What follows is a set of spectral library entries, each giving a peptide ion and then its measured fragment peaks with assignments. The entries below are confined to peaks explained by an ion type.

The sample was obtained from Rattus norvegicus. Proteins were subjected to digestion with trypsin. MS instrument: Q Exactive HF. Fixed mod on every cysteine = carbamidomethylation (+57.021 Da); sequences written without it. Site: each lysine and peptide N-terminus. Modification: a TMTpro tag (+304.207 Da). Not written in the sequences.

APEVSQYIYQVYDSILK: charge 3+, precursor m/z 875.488
136.076 Th / 41 <Y immonium>,
198.087 Th / 2 <int(SQ-18)>,
200.139 Th / 3 <int(QV-28)>,
216.098 Th / 10 <int(SQ)>,
228.134 Th / 3 <int(QV)>,
249.160 Th / 6 <int(YI-28)>,
264.134 Th / 2 <int(QY-28)>,
277.155 Th / 5 <int(YI)>,
279.097 Th / 2 <int(YD)>,
292.129 Th / 17 <int(QY)>,
305.214 Th / 3 <intact tag>,
348.119 Th / 3 <int(YDS-18)>,
348.257 Th / 2 <a(1)>,
366.129 Th / 2 <int(YDS)>,
376.251 Th / 17 <b(1)>,
379.162 Th / 2 <int(SQY)>,
391.198 Th / 5 <int(YQV)>,
405.213 Th / 5 <int(QYI)>,
451.320 Th / 42 <y(1)>,
541.262 Th / 1 <int(PEVSQ)>,
564.404 Th / 64 <y(2)>,
602.347 Th / 30 <b(3)>,
673.420 Th / 2 <a(4)>,
677.488 Th / 11 <y(3)>,
701.415 Th / 55 <b(4)>,
704.325 Th / 2 <int(PEVSQY)>,
764.520 Th / 19 <y(4)>,
770.437 Th / 23 <b(5)-18>,
788.447 Th / 23 <b(5)>,
861.535 Th / 2 <y(5)-18>,
879.547 Th / 17 <y(5)>,
888.511 Th / 3 <a(6)>,
898.495 Th / 26 <b(6)-18>,
916.505 Th / 64 <b(6)>,
1024.600 Th / 3 <y(6)-18>,
1042.610 Th / 32 <y(6)>,
1051.575 Th / 8 <a(7)>,
1062.546 Th / 3 <b(7)-17>,
1079.569 Th / 100 <b(7)>,
1141.679 Th / 9 <y(7)>,
1164.662 Th / 2 <a(8)>,
1192.653 Th / 50 <b(8)>,
1252.713 Th / 2 <y(8)-17>,
1269.737 Th / 3 <y(8)>,
1355.717 Th / 15 <b(9)>,
1432.800 Th / 4 <y(9)>,
1483.777 Th / 5 <b(10)>,
1582.843 Th / 12 <b(11)>
ID confidence: 99%

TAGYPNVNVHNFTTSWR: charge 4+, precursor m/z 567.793
110.071 Th / 70 <H immonium>,
120.081 Th / 45 <F immonium>,
136.076 Th / 10 <Y immonium>,
159.092 Th / 6 <W immonium>,
175.119 Th / 19 <y(1)>,
305.215 Th / 24 <intact tag>,
311.172 Th / 15 <int(PNV)>,
425.216 Th / 21 <int(PNVN)>,
448.232 Th / 7 <y(3)>,
549.278 Th / 13 <y(4)>,
650.326 Th / 24 <y(5)>,
661.343 Th / 8 <int(PNVNVH)>,
669.391 Th / 10 <a(4)>,
697.386 Th / 15 <b(4)>,
797.395 Th / 33 <y(6)>,
894.408 Th / 7 <y(7)-17>,
911.438 Th / 70 <y(7)>,
1031.471 Th / 11 <y(8)-17>,
1048.497 Th / 100 <y(8)>,
1147.565 Th / 22 <y(9)>,
1244.583 Th / 8 <y(10)-17>,
1261.609 Th / 41 <y(10)>,
1360.676 Th / 19 <y(11)>,
1457.695 Th / 10 <y(12)-17>,
1474.717 Th / 18 <y(12)>,
1554.746 Th / 13 <y(13)-17>,
1571.772 Th / 38 <y(13)>
ID confidence: 99%

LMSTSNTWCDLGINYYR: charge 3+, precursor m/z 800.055
136.076 Th / 24 <Y immonium>,
159.092 Th / 83 <W immonium>,
175.119 Th / 19 <y(1)>,
216.098 Th / 5 <int(NT)>,
260.140 Th / 5 <int(TW-28)>,
276.065 Th / 9 <int(CD)>,
285.156 Th / 4 <int(GIN)>,
288.134 Th / 5 <int(TW)>,
305.215 Th / 15 <intact tag>,
321.156 Th / 6 <y(2)-17>,
338.183 Th / 12 <y(2)>,
390.304 Th / 6 <a(1)>,
418.299 Th / 31 <b(1)>,
501.246 Th / 8 <y(3)>,
549.340 Th / 28 <b(2)>,
598.262 Th / 6 <y(4)-17>,
615.289 Th / 33 <y(4)>,
618.361 Th / 11 <b(3)-18>,
636.371 Th / 25 <b(3)>,
709.423 Th / 5 <a(4)>,
728.374 Th / 17 <y(5)>,
737.419 Th / 26 <b(4)>,
768.368 Th / 5 <y(6)-17>,
785.395 Th / 86 <y(6)>,
806.441 Th / 21 <b(5)-18>,
824.451 Th / 26 <b(5)>,
898.479 Th / 62 <y(7)>,
910.498 Th / 5 <a(6)>,
920.480 Th / 6 <b(6)-18>,
938.493 Th / 35 <b(6)>,
1011.547 Th / 9 <a(7)>,
1013.506 Th / 57 <y(8)>,
1021.532 Th / 40 <b(7)-18>,
1039.542 Th / 57 <b(7)>,
1156.511 Th / 6 <y(9)-17>,
1173.537 Th / 100 <y(9)>,
1207.608 Th / 11 <b(8)-18>,
1359.616 Th / 31 <y(10)>,
1460.662 Th / 5 <y(11)>
ID confidence: 99%